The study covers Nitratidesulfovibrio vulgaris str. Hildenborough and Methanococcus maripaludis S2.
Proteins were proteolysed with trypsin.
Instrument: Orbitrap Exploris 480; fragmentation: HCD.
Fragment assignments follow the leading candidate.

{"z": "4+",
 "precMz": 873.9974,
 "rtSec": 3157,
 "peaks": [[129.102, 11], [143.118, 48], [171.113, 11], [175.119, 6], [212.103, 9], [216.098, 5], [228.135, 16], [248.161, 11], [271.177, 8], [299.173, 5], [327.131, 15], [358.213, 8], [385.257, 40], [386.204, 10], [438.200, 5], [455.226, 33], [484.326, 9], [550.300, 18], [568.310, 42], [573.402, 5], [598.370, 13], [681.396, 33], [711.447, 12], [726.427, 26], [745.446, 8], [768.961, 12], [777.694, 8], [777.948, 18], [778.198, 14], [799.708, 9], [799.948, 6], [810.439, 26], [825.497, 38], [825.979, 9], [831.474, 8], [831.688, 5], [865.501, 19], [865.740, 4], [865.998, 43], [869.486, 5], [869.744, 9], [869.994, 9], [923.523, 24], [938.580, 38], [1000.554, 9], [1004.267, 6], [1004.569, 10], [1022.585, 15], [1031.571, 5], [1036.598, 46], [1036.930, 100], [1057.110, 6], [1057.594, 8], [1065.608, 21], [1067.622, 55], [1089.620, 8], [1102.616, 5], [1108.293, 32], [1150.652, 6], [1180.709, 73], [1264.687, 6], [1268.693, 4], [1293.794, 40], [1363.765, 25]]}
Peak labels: y1-H2O = 129.102 | a2 = 143.118 | b2 = 171.113 | int(GAS) = 216.098 | b3 = 228.135 | y2 = 248.161 | a4 = 271.177 | b4 = 299.173 | a5 = 358.213 | b5 = 386.204 | y5 = 573.402 | y7 = 745.446 | y32⁴⁺ = 831.474 | prec-H2O⁴⁺ = 869.486 | prec-NH3⁴⁺ = 869.744 | prec-NH3⁴⁺ M+1 = 869.994 | y18²⁺ = 1000.554 | y29³⁺ = 1036.598 | y29³⁺ M+1 = 1036.930 | y19²⁺ = 1057.110 | y30³⁺ = 1065.608 | y32³⁺ = 1108.293 | b15-NH3 = 1363.765
Best hit: GIGASPGVESGKVKIISEIEEIGRILDGDILVTK, 90%
PTMs: none
Elemental formula: C154H266N40O51
Theoretical neutral mass: 3491.9451 Da
Error: +4.4 ppm
Cleavages seen: 9 of 33
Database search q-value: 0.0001
Protein match: Phosphoenolpyruvate synthase (ppsA, Q6LY97)
Residues: 340-373
Protein's organism: Methanococcus maripaludis
Precursor neutral mass: 3491.960 Da
Stretches of unproven order: G1-I2, P6-I15, S17-D27, G28-D29, I30-V32, T33-K34